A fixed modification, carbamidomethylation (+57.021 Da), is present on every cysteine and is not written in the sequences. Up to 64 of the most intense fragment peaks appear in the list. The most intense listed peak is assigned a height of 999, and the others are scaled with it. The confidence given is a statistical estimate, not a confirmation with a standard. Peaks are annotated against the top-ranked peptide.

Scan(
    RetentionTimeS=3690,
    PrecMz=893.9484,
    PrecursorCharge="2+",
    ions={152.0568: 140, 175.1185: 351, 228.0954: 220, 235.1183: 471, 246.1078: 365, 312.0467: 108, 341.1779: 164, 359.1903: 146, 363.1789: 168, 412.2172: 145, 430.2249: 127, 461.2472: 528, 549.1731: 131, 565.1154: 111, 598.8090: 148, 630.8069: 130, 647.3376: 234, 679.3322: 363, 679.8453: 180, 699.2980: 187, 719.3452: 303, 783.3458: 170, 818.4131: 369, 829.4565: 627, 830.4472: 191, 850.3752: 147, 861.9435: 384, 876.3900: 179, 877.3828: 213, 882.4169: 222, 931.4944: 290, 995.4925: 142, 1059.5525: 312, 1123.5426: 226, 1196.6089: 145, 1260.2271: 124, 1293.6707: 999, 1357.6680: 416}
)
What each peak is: 175.1185 = y1, 783.3458 = y7, 882.4169 = y8, 995.4925 = y9, 1123.5426 = y10, 630.8069 = y11++, 1357.6680 = y12, 679.3322 = y12++, 246.1078 = b3, 359.1903 = b4, 430.2249 = b5, 719.3452 = y7-CH4SO, 818.4131 = y8-CH4SO, 931.4944 = y9-CH4SO, 1059.5525 = y10-CH4SO, 1196.6089 = y11-CH4SO, 598.8090 = y11-CH4SO++, 1293.6707 = y12-CH4SO, 647.3376 = y12-CH4SO++, 228.0954 = b3-H2O, 341.1779 = b4-H2O, 412.2172 = b5-H2O, 861.9435 = p-CH4SO++
ID: SGTLAPHQIVGM[Oxidation]GEAFR [firm]
PTMs: oxidation on M12 | Precursor mass error: -0.5 ppm | Share of listed intensity explained: 65% | Cleavages seen: 9 of 16 | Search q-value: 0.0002 | From protein: Cysteine desulfurase IscS (iscS, Q1LPL5) | Residues: 243-259 | Protein's organism: Cupriavidus metallidurans | Residues the ladder does not order: S1-T3, G11-F16

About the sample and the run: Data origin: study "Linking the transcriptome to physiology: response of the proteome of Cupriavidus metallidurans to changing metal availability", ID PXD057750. Source species: Cupriavidus metallidurans CH34. Sample conditions: medium: Tris-buffered mineral salt medium with sodium gluconate. The enzyme used for digestion was trypsin. Setup: Orbitrap Exploris 480, HCD.